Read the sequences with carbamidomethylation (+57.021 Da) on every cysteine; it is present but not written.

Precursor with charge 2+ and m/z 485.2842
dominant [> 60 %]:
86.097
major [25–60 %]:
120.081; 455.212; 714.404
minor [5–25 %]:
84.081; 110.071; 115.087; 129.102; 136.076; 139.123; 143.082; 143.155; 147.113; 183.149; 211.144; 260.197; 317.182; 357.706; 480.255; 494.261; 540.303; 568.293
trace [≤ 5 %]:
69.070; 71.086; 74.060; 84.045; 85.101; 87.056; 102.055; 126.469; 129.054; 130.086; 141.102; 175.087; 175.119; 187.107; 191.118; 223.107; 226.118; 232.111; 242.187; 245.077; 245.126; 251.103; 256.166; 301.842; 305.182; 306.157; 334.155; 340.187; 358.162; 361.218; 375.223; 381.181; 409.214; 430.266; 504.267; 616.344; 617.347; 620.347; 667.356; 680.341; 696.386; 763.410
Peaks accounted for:
m/z 86.097: imm(L/I)
m/z 714.404: y6
m/z 455.212: internal PLED
m/z 260.197: y2
m/z 143.082: b2
m/z 129.102: y1-H2O
m/z 211.144: internal IP
m/z 115.087: a2
m/z 147.113: y1
m/z 183.149: internal IP-CO
m/z 84.081: imm(K-NH3)
m/z 357.706: y6(2+)
m/z 256.166: b3
m/z 617.347: y5
m/z 504.267: y4
m/z 375.223: y3
m/z 340.187: internal PLE
m/z 130.086: y1-NH3
m/z 84.045: imm(E-H2O)
m/z 358.162: internal LED
m/z 242.187: y2-H2O
m/z 102.055: imm(E)
m/z 696.386: y6-H2O
m/z 245.077: internal ED
Rank 1: AAIPLEDIK
Probability: 99%
Elemental formula: C44H76N10O14; Backbone bonds with an ion: 7 of 8; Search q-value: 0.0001; Protein: Alanine--tRNA ligase (ALA1, A0A8S8ZG11); Location: 780-788; Measured neutral mass: 968.554 Da

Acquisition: The origin of the sample is Sordaria macrospora. Sample details: strain: R19027 (wild type); genotype: wild type; genome: PRJNA391581; material: mycelium; time: 7 days; medium: BMM liquid medium; method: trypsin digestion, pH 8. The digesting enzyme was trypsin.